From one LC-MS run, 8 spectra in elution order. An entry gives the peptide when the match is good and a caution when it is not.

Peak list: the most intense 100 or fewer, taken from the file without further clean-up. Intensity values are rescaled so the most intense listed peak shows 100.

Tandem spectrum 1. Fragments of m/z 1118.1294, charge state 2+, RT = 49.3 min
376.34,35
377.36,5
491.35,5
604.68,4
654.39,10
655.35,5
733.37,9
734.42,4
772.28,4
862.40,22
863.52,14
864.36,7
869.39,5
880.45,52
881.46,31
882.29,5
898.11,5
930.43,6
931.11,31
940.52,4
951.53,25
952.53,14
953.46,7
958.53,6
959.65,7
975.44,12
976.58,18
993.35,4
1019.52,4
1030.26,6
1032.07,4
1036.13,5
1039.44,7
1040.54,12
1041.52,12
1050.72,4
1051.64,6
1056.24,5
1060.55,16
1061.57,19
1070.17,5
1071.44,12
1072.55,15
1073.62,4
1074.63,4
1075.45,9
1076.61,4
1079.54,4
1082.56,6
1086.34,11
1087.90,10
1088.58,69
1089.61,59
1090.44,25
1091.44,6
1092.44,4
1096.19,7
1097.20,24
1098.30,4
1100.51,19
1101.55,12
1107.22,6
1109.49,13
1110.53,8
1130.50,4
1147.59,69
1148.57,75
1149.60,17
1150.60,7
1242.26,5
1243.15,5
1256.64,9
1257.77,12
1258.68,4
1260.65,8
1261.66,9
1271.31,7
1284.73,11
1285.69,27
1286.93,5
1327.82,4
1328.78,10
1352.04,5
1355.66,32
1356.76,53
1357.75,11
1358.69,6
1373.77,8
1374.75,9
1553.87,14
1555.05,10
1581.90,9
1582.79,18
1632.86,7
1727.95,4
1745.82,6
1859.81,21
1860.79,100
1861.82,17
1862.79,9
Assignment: (+229.16)-FAREEIIPVAPEYDK(+229.16)
Confidence: very strong
Peak identities:
376.34	y1+
491.35	y2+
654.39	y3+
655.35	y3+ isotope
733.37	b4+
734.42	b4+ isotope
862.40	b5+
863.52	b5+ isotope
880.45	y5+
881.46	y5+ isotope
951.53	y6+
952.53	y6+ isotope
958.53	b6-NH3+
975.44	b6+
1050.72	y7+
1060.55	a7+
1071.44	b7-NH3+
1088.58	b7+
1089.61	b7+ isotope
1130.50	y8-NH3+
1147.59	y8+
1260.65	y9+
1284.73	b9+
1327.82	a10+
1355.66	b10+
1356.76	y10-NH3+
1357.75	y10-NH3+ isotope
1373.77	y10+
1553.87	a12+
1581.90	b12+
1727.95	b13-NH3+
1859.81	b14+

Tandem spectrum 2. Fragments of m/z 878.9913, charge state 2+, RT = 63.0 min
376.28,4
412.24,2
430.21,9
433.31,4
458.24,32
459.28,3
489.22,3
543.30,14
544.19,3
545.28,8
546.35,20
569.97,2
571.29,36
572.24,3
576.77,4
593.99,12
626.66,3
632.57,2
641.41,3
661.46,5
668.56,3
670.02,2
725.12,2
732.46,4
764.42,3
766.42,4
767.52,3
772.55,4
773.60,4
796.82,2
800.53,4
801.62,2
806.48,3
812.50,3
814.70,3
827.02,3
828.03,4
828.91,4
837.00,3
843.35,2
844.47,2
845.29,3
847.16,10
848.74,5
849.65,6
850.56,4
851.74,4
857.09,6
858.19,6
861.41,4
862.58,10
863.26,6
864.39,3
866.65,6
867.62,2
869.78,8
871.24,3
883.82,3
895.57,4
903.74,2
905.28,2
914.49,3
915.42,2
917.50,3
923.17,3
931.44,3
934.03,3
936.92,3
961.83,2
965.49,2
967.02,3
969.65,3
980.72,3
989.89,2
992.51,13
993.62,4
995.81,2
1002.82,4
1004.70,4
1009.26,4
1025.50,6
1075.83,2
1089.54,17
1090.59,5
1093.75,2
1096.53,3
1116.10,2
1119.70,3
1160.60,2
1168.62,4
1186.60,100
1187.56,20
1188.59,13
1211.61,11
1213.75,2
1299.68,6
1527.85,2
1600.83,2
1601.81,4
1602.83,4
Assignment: (+229.16)-C(+125.05)IPPPYADLGK(+229.16)
Confidence: very strong
Peak identities:
376.28	y1+
430.21	a1+
433.31	y2+
458.24	b1+
459.28	b1+ isotope
543.30	a2+
545.28	y8++
546.35	y3+
571.29	b2+
572.24	b2+ isotope
593.99	y9++
661.46	y4+
732.46	y5+
862.58	b5+
895.57	y6+
992.51	y7+
993.62	y7+ isotope
1025.50	b6+
1089.54	y8+
1090.59	y8+ isotope
1096.53	b7+
1168.62	y9-H2O+
1186.60	y9+
1187.56	y9+ isotope
1211.61	b8+
1299.68	y10+

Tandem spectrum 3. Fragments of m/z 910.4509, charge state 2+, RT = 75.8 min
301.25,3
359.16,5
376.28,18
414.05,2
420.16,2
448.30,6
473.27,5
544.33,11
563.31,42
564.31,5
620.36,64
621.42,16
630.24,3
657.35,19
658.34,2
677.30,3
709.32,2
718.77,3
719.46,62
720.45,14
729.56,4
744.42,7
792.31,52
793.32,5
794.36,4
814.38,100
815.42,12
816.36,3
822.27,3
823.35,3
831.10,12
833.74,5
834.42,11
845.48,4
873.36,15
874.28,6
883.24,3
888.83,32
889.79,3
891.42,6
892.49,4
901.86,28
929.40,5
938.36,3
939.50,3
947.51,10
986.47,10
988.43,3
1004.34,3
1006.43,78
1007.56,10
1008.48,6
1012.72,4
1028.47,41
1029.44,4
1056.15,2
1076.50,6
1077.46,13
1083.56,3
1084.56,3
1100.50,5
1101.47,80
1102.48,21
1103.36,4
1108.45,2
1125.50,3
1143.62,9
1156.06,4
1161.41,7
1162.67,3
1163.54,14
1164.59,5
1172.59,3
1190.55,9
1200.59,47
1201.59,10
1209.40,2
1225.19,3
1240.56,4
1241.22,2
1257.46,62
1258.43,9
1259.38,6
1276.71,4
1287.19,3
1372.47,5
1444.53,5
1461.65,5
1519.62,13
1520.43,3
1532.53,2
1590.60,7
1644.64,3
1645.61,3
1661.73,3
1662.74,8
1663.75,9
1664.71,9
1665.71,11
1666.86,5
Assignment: (+229.16)-AFDNDVDALC(+125.05)NLR
Confidence: very strong
Peak identities:
301.25	b1+
420.16	a2+
448.30	b2+
563.31	b3+
564.31	b3+ isotope
620.36	y10-H2O++
630.24	y4+
677.30	b4+
792.31	b5+
793.32	b5+ isotope
814.38	y6+
815.42	y6+ isotope
873.36	b6-H2O+
891.42	b6+
929.40	y7+
988.43	b7-H2O+
1006.43	b7+
1007.56	b7+ isotope
1028.47	y8+
1029.44	y8+ isotope
1077.46	b8+
1125.50	y9-H2O+
1143.62	y9+
1172.59	b9-H2O+
1190.55	b9+
1240.56	y10-NH3+
1257.46	y10+
1258.43	y10+ isotope
1519.62	y12+
1520.43	y12+ isotope
1532.53	b11+
1645.61	b12+

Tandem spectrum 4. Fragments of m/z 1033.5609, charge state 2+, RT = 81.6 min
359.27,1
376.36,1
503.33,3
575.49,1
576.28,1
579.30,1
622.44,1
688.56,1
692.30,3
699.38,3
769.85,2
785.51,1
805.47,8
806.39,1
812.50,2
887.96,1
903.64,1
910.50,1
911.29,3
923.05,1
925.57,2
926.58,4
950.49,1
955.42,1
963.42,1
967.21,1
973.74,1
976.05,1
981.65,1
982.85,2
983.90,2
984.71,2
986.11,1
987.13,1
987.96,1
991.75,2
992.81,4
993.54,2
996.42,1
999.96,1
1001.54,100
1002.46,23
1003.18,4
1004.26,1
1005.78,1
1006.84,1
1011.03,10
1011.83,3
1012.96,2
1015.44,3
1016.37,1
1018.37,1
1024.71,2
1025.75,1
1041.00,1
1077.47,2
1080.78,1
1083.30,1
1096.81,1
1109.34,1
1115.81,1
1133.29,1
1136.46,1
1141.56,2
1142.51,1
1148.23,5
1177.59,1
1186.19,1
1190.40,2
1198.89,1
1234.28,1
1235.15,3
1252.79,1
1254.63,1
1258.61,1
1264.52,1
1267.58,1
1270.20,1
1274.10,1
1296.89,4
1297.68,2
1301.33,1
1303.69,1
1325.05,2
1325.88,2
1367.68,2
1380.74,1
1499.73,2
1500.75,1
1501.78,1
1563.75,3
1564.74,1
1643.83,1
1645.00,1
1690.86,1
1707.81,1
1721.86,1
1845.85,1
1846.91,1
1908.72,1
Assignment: (+229.16)-EGSPVLLNC(+125.05)LM(+15.99)YK(+229.16)
Confidence: strong
Peak identities:
503.33	b3+
699.38	b5+
812.50	b6+
925.57	b7+
1141.56	y6+
1142.51	y6+ isotope
1367.68	y8+
1563.75	y10+
1564.74	y10+ isotope

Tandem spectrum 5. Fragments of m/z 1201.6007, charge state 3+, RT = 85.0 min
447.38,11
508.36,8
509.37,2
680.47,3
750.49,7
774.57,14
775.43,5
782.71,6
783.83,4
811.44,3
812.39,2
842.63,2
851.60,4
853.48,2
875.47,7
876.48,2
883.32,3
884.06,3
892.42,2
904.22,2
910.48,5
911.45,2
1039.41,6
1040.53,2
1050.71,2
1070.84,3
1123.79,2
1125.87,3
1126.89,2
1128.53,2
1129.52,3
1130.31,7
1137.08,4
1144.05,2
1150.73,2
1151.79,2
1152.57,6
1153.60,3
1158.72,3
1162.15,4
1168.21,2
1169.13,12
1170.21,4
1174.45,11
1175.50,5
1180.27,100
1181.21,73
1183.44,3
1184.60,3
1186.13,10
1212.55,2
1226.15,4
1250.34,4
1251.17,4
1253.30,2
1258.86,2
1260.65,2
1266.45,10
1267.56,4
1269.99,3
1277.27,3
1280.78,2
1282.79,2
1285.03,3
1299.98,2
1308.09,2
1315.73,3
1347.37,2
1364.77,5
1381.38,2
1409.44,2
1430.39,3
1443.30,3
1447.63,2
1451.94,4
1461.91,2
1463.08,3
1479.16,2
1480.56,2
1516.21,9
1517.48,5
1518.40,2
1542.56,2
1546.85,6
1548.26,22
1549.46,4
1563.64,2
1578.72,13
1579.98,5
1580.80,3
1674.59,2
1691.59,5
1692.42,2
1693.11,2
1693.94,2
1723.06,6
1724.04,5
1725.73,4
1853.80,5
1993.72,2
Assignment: (+229.16)-YDATMVEINPMVEDSDGK(+229.16)VLC(+125.05)M(+15.99)DAK(+229.16)
Confidence: weak
Close rivals: (+229.16)-YDATMVEINPM(+15.99)VEDSDGK(+229.16)VLC(+125.05)MDAK(+229.16) - weak
Peak identities (first sequence):
447.38	y2+
508.36	b2+
509.37	b2+ isotope
680.47	b4+
811.44	b5+
910.48	b6+
911.45	b6+ isotope
1039.41	b7+
1040.53	b7+ isotope
1050.71	y6+
1152.57	b8+
1153.60	b8+ isotope
1169.13	y16++
1226.15	y17++
1266.45	b9+
1267.56	b9+ isotope
1277.27	b19++
1282.79	y18++
1347.37	y19++
1546.85	y9-NH3+
1548.26	y23++
1578.72	b23++

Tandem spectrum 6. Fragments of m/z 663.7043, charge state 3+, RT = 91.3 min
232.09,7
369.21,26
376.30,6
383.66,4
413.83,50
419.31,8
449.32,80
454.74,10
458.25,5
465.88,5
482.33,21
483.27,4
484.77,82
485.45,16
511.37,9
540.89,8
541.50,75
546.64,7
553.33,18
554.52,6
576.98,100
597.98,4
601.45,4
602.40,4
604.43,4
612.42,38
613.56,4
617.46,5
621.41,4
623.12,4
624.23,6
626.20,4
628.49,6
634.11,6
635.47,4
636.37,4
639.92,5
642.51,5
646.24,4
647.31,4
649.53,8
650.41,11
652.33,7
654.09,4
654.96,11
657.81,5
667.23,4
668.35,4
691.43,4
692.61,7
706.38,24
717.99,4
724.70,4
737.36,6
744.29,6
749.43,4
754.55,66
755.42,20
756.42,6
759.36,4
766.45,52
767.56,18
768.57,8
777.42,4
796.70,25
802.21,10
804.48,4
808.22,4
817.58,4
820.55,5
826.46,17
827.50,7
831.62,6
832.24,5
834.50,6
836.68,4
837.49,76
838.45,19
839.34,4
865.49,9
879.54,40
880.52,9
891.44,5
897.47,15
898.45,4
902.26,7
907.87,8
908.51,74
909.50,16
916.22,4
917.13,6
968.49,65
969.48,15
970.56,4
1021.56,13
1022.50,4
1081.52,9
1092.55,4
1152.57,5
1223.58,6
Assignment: (+229.16)-C(+125.05)PSIAAAIAAVNALHGR
Confidence: very strong
Peak identities:
232.09	y2+
369.21	y3+
413.83	b5++
419.31	y8++
454.74	y9++
458.25	b1+
482.33	y4+
483.27	y4+ isotope
484.77	b7++
511.37	y10++ or y16+++
541.50	b8++
553.33	y5+
554.52	y5+ isotope
576.98	b9++
612.42	b10++
650.41	y6-NH3+
717.99	y15++
737.36	b4-H2O+
749.43	y7-NH3+
754.55	b13++
766.45	y7+
767.56	y7+ isotope
802.21	b14-H2O++
826.46	b5+
827.50	b5+ isotope
837.49	y8+
838.45	y8+ isotope
879.54	b15++
897.47	b6+
898.45	b6+ isotope
907.87	b16++
908.51	y9+
909.50	y9+ isotope
968.49	b7+
969.48	b7+ isotope
1021.56	y10+
1022.50	y10+ isotope
1081.52	b8+
1092.55	y11+
1152.57	b9+
1223.58	b10+

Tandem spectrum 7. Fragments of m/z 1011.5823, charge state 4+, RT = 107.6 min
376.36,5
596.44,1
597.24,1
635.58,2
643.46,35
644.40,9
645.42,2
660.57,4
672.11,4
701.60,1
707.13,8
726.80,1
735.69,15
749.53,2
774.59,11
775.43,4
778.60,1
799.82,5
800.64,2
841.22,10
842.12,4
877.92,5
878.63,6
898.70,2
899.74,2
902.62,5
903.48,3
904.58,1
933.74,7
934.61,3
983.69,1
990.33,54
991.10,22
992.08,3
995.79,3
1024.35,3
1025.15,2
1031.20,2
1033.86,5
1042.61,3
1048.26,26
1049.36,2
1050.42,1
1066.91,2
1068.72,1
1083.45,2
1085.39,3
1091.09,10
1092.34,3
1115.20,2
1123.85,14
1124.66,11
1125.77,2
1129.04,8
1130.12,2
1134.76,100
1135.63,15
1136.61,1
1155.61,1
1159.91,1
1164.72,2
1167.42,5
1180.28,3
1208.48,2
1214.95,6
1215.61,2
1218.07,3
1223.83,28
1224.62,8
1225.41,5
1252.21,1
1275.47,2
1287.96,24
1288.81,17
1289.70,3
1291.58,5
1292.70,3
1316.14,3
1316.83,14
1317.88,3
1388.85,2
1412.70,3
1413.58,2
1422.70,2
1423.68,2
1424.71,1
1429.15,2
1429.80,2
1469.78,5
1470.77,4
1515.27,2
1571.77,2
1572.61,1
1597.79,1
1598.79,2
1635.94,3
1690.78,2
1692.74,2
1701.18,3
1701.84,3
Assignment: (+229.16)-GSLGAAGELK(+229.16)GPAIGGALPGISIQGPEGNLQMPGIK(+229.16)
Confidence: very strong
Peak identities:
376.36	y1+
643.46	y4+
644.40	y4+ isotope
672.11	b10++
707.13	y11++
735.69	y12++
774.59	y5+
775.43	y5+ isotope
841.22	b14++
902.62	y6+
903.48	y6+ isotope
933.74	b17++
990.33	b18++
1123.85	b21++
1223.83	b23++
1287.96	b24++
1412.70	y11+
1413.58	y11+ isotope
1469.78	y12+
1470.77	y12+ isotope
1701.18	b32++

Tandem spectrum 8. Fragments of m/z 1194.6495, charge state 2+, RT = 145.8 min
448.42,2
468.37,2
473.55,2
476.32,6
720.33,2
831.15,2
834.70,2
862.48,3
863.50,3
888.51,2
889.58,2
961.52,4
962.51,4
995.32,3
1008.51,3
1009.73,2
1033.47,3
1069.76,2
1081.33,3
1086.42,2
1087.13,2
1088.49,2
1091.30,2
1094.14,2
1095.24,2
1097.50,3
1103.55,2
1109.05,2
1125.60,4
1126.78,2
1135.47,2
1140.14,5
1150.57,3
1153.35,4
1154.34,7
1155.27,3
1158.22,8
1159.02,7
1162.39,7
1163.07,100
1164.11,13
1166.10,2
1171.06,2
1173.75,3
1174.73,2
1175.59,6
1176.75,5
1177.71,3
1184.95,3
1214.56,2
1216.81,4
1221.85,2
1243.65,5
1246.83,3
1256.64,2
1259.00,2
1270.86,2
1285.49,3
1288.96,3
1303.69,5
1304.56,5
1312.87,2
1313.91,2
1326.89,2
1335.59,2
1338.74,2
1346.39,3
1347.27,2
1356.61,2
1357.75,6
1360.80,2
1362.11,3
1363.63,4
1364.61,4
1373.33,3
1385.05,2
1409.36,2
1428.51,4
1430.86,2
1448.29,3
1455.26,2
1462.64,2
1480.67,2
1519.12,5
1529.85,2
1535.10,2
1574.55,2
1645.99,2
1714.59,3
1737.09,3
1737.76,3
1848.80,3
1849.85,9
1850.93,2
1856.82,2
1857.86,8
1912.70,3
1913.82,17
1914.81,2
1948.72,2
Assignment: (+229.16)-FVPFAAVAAANC(+125.05)INIPLM(+15.99)R
Confidence: strong
Peak identities:
476.32	b2+
862.48	b6+
961.52	b7+
1356.61	y11+

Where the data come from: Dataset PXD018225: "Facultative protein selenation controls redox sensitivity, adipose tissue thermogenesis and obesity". The analysed material came from Mus musculus. Protein cleavage by trypsin. Spectra were recorded on LTQ Orbitrap Velos using CID fragmentation. Fragment tolerance: 0.5 m/z.